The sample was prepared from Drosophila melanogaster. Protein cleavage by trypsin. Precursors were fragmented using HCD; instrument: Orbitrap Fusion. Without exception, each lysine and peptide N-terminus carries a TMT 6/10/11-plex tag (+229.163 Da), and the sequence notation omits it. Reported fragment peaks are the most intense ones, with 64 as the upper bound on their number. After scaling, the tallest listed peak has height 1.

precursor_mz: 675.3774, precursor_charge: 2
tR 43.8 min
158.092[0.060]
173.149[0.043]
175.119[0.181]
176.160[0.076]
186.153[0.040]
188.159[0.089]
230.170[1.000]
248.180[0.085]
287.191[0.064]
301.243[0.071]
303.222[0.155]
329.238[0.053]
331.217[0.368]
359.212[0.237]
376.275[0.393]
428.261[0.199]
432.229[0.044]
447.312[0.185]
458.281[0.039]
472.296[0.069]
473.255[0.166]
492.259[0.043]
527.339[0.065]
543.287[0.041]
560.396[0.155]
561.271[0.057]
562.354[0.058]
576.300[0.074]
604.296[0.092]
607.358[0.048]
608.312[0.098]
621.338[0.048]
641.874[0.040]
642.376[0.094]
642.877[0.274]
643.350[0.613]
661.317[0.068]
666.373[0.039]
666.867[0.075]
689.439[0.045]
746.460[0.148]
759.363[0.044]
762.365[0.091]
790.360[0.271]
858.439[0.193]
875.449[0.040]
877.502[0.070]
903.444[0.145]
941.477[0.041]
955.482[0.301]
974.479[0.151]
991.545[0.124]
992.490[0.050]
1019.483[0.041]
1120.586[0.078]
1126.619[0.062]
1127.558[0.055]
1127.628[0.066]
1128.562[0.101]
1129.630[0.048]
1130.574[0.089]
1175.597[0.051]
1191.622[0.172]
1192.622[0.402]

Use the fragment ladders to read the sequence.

The precursor at m/z 675.3774 with charge 2+ has a neutral mass of 1348.740 Da.

y-ion series, C-terminus onward, starting at 19.018 (water plus a proton):
y1 376.275: +357.257 = K(+229.16)
y2 447.312: +71.037 = A
y3 560.396: +113.084 = L/I
y4 689.439: +129.043 = E
y5 746.460: +57.021 = G
y6 877.502: +131.042 = M
y7 991.545: +114.043 = N
What is left from the last y ion to MH+: 358.20 = E with the terminal +229.16

b ions read from the N-terminal end; the starting point is a proton (1.007):
b1 359.212: +358.205 = E with the terminal +229.16
b2 473.255: +114.043 = N
b3 604.296: +131.041 = M
b4 661.317: +57.021 = G
b5 790.360: +129.043 = E
b6 903.444: +113.084 = L/I
b7 974.479: +71.035 = A
Remaining mass between the last b ion and MH+ - H2O: 357.26 = K(+229.16)

Spectrum assigned to ENMGELAK (calc. 1348.743 Da). Note that the steps do not separate L from I.

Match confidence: near certain, 99%
Ion assignments:
cleaved tag 230.17
a1 331.22
b1 359.21
y1 376.28
y2 447.31
b2 473.26
y3 560.40
a3 576.30
b3 604.30
b4 661.32
precursor-H2O(2+) 666.37
precursor-NH3(2+) 666.87
y4 689.44
y5 746.46
a5 762.37
b5 790.36
a6 875.45
y6 877.50
b6 903.44
b7 974.48
y7 991.55